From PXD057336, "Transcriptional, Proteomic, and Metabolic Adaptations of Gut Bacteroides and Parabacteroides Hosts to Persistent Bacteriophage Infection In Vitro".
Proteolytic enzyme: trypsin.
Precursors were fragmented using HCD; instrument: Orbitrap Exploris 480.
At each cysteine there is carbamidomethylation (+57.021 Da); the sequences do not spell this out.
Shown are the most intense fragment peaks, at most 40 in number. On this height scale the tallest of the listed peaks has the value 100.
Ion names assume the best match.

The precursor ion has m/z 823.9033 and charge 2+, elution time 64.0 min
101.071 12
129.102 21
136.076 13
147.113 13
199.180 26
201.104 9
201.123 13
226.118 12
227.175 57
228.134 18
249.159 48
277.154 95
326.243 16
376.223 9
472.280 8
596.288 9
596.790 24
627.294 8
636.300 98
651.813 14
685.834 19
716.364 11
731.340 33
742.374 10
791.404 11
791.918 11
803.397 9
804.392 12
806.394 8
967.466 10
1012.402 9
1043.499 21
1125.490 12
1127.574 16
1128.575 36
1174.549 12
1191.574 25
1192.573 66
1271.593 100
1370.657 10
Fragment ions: 129.102 [y1-18]; 136.076 [imm. Y]; 147.113 [y1]; 249.159 [a2]; 277.154 [b2]; 376.223 [b3]; 627.294 [y11-18^2]; 636.300 [y11^2]; 685.834 [y12^2]; 742.374 [y6]; 1043.499 [y9]; 1174.549 [y10]; 1271.593 [y11]; 1370.657 [y12]
Candidate sequences: {"YLVPMSDVHTDEIK": "90%"}
Formula: C73H115N17O24S
Calculated monoisotopic mass: 1645.8022 Da
Error: -6.1 ppm
Backbone bonds with an ion: 6 of 13
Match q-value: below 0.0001
Observed mass: 1645.792 Da
Another precursor seems to contribute: LLVQPQYSPM[+15.9949]PVEK, charge 2, m/z 822.94; its peaks: 227.175 [b2]; 326.243 [b3]; 716.364 [y6]; 803.397 [y7]; 1191.574 [y10]